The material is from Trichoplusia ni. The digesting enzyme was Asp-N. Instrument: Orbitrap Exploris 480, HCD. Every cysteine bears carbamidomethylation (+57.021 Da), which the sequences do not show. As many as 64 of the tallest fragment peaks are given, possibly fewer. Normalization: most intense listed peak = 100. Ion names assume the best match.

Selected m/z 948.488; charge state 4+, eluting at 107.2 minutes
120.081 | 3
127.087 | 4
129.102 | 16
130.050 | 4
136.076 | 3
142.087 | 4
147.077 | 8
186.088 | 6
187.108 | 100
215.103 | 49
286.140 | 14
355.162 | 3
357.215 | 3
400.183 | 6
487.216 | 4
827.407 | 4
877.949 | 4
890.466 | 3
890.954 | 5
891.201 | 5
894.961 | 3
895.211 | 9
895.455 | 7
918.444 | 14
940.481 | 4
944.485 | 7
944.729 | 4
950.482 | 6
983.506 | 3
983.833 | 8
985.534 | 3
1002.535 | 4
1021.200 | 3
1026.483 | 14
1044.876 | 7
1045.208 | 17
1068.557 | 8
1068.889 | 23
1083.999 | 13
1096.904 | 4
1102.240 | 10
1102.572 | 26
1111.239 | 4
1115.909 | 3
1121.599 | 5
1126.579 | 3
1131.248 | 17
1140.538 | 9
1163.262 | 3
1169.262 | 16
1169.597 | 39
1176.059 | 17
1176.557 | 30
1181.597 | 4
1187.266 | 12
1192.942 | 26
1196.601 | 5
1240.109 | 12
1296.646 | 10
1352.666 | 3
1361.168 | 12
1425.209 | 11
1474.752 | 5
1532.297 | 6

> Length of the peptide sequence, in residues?
Number of residues: 36.

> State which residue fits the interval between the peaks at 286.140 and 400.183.
The peaks are 114.043 apart, matching asparagine (N) with residue mass 114.043.

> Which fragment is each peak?
147.077 = y1 | 357.215 = y3 | 918.444 = y17++ | 1026.483 = y19++ | 1083.999 = y20++ | 1140.538 = y21++ | 1176.059 = y22++ | 1240.109 = y23++ | 1296.646 = y24++ | 1361.168 = y25++ | 1425.209 = y26++ | 950.482 = y26+++ | 1474.752 = y27++ | 983.506 = y27+++ | 1021.200 = y28+++ | 1044.876 = y29+++ | 1068.557 = y30+++ | 1102.240 = y31+++ | 1131.248 = y32+++ | 1169.262 = y33+++ | 1192.942 = y34+++ | 894.961 = y34++++ | 215.103 = b2 | 286.140 = b3 | 400.183 = b4 | 487.216 = b5 | 130.050 = y1-NH3 | 1352.666 = y25-NH3++ | 187.108 = a2 | 186.088 = int AN | 136.076 = immonium Y | 895.211 = y34++++ iso1 | 895.455 = y34++++ iso2 | 983.833 = y27+++ iso1 | 1045.208 = y29+++ iso1 | 1068.889 = y30+++ iso1 | 1102.572 = y31+++ iso1 | 1169.597 = y33+++ iso1 | 1176.557 = y22++ iso1

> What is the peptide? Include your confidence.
{"DVANSTAALVKEIKALDTDYSEANRARCAAATGPLQ": 0.90}